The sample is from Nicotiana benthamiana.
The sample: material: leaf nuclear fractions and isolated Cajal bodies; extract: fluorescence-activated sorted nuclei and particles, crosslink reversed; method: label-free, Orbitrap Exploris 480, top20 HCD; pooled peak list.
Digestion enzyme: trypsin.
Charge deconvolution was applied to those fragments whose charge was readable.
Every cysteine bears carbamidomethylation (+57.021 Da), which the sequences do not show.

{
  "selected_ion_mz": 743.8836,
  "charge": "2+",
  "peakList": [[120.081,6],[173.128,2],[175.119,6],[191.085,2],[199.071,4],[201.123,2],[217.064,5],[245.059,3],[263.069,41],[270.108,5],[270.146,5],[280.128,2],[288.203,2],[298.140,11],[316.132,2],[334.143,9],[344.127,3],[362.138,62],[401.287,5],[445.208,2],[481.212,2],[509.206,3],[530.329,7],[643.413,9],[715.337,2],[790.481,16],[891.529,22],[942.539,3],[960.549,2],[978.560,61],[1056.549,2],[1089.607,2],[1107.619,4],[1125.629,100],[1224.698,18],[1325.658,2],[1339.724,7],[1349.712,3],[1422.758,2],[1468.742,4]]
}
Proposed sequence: M(+15.99)DVFSTFIELLR
Probability: 0.99
Formula: C68H107N15O20S
Calculated mass: 1485.7538 Da
Precursor mass error: -0.7 ppm
Bonds covered: 11 of 11
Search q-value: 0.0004
Precursor neutral mass: 1485.753 Da
Fragment annotation: [(1125.629, "y9"), (362.138, "b3"), (978.560, "y8"), (263.069, "b2"), (891.529, "y7"), (1224.698, "y10"), (790.481, "y6"), (298.140, "b3-CH4SO"), (334.143, "a3"), (643.413, "y5"), (1339.724, "y11"), (530.329, "y4"), (175.119, "y1"), (120.081, "imm(F)"), (401.287, "y3"), (1107.619, "y9-H2O"), (199.071, "b2-CH4SO"), (509.206, "b4"), (344.127, "b3-H2O"), (245.059, "b2-H2O"), (481.212, "a4"), (960.549, "y8-H2O"), (288.203, "y2"), (445.208, "b4-CH4SO")]